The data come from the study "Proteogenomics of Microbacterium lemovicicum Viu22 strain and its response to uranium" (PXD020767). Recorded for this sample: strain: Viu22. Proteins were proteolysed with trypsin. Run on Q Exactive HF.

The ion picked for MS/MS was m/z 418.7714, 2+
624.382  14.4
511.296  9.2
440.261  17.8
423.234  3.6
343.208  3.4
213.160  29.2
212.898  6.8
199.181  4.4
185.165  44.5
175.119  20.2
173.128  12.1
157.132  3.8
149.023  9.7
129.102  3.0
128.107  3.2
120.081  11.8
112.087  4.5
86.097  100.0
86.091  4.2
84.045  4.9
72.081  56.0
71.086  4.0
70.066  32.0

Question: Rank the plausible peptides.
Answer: VLIAPPAR
Conf.: very high

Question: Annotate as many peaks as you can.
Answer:
m/z 175.119: y1
m/z 343.208: y3
m/z 440.261: y4
m/z 511.296: y5
m/z 624.382: y6
m/z 213.160: b2
m/z 423.234: y4-NH3
m/z 185.165: a2
m/z 70.066: P immonium
m/z 72.081: V immonium
m/z 86.097: L/I immonium
m/z 112.087: R-NH3 immonium

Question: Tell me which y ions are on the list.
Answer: y1, y3, y4, y5 and y6.